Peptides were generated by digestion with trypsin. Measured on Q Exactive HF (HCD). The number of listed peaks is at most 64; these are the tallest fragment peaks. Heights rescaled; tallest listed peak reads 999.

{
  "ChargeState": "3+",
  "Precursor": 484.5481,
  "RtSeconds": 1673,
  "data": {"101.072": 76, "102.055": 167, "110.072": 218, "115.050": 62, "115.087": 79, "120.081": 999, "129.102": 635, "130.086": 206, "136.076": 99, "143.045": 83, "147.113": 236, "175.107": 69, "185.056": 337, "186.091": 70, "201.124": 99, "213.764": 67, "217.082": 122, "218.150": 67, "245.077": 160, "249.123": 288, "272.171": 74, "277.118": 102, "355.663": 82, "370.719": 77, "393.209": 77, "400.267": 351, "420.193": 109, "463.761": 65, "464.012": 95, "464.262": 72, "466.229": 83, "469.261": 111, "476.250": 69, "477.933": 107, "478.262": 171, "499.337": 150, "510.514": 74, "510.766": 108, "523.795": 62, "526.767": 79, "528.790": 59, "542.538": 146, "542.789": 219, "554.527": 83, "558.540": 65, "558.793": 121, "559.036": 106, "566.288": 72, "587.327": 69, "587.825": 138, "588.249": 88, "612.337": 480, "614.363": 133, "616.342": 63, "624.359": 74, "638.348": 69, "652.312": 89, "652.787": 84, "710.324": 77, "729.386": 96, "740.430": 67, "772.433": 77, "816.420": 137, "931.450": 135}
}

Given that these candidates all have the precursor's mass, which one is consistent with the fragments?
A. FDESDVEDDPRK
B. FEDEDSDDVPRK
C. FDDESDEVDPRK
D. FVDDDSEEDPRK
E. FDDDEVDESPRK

B, peptide FEDEDSDDVPRK. Matched b and y ions stand at 3 for A, 10 for B, 4 for C, 3 for D and 4 for E.

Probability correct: 99%
Marked peaks: 147.11 y1+ | 400.27 y3+ | 499.34 y4+ | 614.36 y5+ | 729.39 y6+ | 816.42 y7+ | 931.45 y8+ | 466.23 y8++ | 652.79 y11++ | 277.12 b2+ | 129.10 y1-H2O+ | 130.09 y1-NH3+ | 249.12 a2+ | 102.06 imm(E) | 120.08 imm(F)